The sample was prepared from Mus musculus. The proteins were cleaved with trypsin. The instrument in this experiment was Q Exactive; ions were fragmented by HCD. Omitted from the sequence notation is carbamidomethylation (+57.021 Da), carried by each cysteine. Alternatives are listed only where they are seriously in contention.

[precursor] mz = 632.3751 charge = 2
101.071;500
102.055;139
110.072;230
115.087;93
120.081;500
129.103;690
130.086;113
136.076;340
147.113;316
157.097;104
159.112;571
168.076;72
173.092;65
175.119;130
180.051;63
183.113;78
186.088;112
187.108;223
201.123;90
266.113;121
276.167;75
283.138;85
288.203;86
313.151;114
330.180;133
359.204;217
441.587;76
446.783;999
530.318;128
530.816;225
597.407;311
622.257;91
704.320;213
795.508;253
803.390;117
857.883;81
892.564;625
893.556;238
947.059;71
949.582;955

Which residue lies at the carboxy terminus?
R = arginine.

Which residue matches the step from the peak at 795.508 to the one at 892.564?
Subtraction gives 97.056, which matches the residue mass of proline (P) (97.053).

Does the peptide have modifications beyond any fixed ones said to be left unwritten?
Nope.

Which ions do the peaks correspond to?
101.07 Imm-Q | 159.11 a2 | 175.12 y1 | 186.09 int. QG | 187.11 b2 | 283.14 int. QGP | 288.20 y2 | 446.78 y8^2+ | 530.32 y10-H2O^2+ | 530.82 y10-NH3^2+ | 597.41 y5 | 795.51 y7 | 892.56 y8 | 949.58 y9

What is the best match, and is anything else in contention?
SVQGPPTPLVLR, probability 99%

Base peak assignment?
The signal at m/z 446.783 corresponds to y8^2+, namely the last 8 residues (PPTPLVLR), charge 2+.

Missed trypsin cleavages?
None were missed.

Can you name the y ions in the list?
y1, y2, y5, y7, y8 and y9.